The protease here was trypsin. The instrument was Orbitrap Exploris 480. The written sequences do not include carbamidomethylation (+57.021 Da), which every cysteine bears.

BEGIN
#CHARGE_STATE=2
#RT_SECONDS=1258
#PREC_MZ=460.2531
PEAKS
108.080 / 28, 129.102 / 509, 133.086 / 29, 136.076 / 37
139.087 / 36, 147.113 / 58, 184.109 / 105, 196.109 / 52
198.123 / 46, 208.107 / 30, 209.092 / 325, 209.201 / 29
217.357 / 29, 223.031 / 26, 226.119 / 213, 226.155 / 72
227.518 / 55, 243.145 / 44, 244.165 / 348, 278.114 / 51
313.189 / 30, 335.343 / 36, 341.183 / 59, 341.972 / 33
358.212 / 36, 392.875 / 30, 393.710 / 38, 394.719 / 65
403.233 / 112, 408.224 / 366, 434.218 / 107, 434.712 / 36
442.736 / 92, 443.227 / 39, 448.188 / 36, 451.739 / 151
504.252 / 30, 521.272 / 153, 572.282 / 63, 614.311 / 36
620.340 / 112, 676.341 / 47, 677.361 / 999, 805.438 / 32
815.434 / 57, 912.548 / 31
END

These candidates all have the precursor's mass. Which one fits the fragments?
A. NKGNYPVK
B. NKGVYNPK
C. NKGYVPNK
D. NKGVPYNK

Candidate B. Per candidate, the matched b and y ions number 5 for A, 9 for B, 6 for C and 6 for D.

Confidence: 99%
Assigned peaks: {"y6": 677.36, "y1-H2O": 129.10, "y2": 244.17, "b2-NH3": 226.12, "y4": 521.27, "parent-NH3(2+)": 451.74, "y5": 620.34, "y7(2+)": 403.23, "y2-H2O": 226.16, "y7-NH3(2+)": 394.72, "y3-NH3": 341.18, "y1": 147.11, "internal YN": 278.11, "b6": 676.34, "b2": 243.15, "imm(Y)": 136.08, "y3": 358.21}